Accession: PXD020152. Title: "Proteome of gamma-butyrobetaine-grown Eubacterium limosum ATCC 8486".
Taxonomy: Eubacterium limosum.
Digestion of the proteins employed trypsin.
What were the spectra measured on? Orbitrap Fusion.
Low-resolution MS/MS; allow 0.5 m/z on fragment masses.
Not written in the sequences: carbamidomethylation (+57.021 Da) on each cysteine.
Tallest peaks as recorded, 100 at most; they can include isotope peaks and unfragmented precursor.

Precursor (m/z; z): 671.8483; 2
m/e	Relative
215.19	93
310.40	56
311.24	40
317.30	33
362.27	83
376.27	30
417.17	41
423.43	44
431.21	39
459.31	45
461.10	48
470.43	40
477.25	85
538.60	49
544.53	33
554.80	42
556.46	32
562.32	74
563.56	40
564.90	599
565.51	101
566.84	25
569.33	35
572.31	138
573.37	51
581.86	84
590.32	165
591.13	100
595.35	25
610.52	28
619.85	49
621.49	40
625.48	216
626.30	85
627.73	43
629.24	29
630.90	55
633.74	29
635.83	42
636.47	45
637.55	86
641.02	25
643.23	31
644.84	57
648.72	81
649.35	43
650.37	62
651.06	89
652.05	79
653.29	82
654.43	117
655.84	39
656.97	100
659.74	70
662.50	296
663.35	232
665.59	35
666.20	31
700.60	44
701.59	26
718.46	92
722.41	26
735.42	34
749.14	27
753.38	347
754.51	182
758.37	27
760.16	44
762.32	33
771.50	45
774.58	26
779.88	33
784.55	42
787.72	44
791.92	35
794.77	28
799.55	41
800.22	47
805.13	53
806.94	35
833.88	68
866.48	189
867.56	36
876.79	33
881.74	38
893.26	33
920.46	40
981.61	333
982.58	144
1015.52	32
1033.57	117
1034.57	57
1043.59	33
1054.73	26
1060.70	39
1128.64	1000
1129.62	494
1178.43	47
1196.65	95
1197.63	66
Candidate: TLFDIQSDIYK (0.99)
Molecular formula: C62H95N13O20
Calculated monoisotopic mass: 1341.6816 Da
Precursor mass error: +0.3 ppm
Residues whose order the peaks leave open: T1-L2, S7-D8
What each peak is: 215.19 [b2], 362.27 [b3], 423.43 [y3], 459.31 [b4-18], 477.25 [b4], 564.90 [y9^2], 572.31 [b5-18], 573.37 [b5-18 isotope], 590.32 [b5], 625.48 [y5], 626.30 [y5 isotope], 718.46 [b6], 735.42 [y6-18], 753.38 [y6], 754.51 [y6 isotope], 866.48 [y7], 867.56 [y7 isotope], 920.46 [b8], 981.61 [y8], 982.58 [y8 isotope], 1015.52 [b9-18], 1033.57 [b9], 1034.57 [b9 isotope], 1128.64 [y9], 1129.62 [y9 isotope], 1196.65 [b10], 1197.63 [b10 isotope]